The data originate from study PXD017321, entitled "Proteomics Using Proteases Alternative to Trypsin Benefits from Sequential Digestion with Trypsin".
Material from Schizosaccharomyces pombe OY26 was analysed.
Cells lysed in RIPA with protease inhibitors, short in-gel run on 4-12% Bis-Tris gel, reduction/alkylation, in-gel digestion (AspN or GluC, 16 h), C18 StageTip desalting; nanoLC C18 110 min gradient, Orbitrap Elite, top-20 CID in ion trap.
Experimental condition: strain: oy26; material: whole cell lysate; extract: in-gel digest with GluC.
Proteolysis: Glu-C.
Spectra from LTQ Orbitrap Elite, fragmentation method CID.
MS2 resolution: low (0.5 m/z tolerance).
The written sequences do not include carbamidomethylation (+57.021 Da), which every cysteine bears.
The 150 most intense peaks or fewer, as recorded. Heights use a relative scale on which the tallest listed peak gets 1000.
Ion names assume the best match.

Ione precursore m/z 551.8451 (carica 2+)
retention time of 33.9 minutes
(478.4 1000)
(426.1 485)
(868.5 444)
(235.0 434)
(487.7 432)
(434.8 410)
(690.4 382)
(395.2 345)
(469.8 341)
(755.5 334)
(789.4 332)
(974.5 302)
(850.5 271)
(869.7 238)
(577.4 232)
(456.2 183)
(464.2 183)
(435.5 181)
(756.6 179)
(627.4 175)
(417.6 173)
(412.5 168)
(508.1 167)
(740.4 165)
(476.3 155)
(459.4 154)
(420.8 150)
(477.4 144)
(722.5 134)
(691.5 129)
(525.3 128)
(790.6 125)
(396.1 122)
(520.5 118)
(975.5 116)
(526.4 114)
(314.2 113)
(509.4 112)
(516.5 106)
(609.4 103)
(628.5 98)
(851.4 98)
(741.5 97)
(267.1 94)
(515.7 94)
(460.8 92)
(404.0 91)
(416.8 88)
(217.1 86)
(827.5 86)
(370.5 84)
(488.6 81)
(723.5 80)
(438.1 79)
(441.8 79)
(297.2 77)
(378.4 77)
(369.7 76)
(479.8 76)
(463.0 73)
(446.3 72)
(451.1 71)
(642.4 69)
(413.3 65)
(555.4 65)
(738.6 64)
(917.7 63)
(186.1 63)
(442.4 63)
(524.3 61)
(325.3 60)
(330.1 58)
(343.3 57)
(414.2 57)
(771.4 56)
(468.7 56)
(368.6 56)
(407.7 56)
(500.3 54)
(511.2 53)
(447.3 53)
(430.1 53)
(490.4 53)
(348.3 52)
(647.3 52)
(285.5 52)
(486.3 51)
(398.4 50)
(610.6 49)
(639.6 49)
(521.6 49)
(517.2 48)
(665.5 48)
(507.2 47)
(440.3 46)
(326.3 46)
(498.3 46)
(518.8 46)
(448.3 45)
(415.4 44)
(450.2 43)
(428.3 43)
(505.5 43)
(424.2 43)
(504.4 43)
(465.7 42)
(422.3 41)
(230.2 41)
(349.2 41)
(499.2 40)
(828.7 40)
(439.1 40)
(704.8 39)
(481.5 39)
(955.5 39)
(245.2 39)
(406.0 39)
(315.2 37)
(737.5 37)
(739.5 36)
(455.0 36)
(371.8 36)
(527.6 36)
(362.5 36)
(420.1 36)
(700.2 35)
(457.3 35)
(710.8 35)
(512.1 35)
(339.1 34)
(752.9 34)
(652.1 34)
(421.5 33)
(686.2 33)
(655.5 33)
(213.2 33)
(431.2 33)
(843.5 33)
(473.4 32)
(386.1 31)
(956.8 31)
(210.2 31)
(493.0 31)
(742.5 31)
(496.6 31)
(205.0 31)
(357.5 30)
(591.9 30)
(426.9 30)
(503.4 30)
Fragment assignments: 235.0 y2; 476.3 y4; 577.4 y5; 690.4 y6; 789.4 y7; 459.4 y8^2+; 974.5 y9; 487.7 y9^2+; 186.1 b2; 314.2 b3; 627.4 b6; 755.5 b7; 868.5 b8; 434.8 b8^2+; 955.5 b9; 478.4 b9^2+; 330.1 y3-H2O; 771.4 y7-H2O; 297.2 b3-NH3; 609.4 b6-H2O; 737.5 b7-H2O; 850.5 b8-H2O; 395.2 b4-H2O or y7^2+; 610.6 b6-H2O M+1; 691.5 y6 M+1; 756.6 b7 M+1; 851.4 b8-H2O M+1; 975.5 y9 M+1
Top candidate: KGKVLTKISE 0.99
Mods: none | Chemical formula: C49H91N13O15 | Monoisotopic mass: 1101.6758 Da | Explained intensity: 43% | Cleavages seen: 9 of 9 | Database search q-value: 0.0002 | Organism: Schizosaccharomyces pombe | Neutral mass: 1101.676 Da | Order not fixed by the main ion series: none